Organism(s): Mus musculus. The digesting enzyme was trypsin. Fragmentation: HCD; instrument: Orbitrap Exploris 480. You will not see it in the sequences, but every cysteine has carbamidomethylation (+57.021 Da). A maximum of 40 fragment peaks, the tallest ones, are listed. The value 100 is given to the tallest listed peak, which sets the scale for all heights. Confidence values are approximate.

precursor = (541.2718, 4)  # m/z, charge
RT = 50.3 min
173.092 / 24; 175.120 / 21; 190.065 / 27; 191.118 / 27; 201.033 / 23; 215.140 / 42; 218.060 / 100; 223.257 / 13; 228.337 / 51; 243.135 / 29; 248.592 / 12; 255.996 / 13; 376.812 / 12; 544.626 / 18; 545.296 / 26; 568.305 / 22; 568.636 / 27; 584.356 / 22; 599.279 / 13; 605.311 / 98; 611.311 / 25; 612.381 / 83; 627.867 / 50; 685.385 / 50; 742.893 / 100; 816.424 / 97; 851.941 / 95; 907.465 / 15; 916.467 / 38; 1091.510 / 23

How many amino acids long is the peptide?
Residue count: 19.

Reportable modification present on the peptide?
No modification to report.

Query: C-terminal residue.
Arginine (R).

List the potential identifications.
GCIEAFDDSGKVRDPQLVR [0.99]

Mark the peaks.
{"y1": 175.120, "y5": 612.381, "y10²⁺": 584.356, "y11²⁺": 627.867, "y12²⁺": 685.385, "y13²⁺": 742.893, "y14²⁺": 816.424, "y14³⁺": 544.626, "y15²⁺": 851.941, "y15³⁺": 568.305, "y16²⁺": 916.467, "y16³⁺": 611.311, "b2": 218.060, "y16-H2O²⁺": 907.465, "a2": 190.065, "int(IE-CO)": 215.140, "int(IE)": 243.135, "y15³⁺ iso1": 568.636}

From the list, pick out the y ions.
y1, y5, y10, y11, y12, y13, y14, y15 and y16.

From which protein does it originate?
RAS guanyl-releasing protein 2 (Rasgrp2, Q9QUG9), residues 19 to 37.

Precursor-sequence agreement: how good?
Calculation gives m/z 541.2719, hence an error of -0.2 ppm.

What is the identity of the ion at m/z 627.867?
It is y11²⁺ at m/z 627.867: the last 11 residues (SGKVRDPQLVR), charge 2+.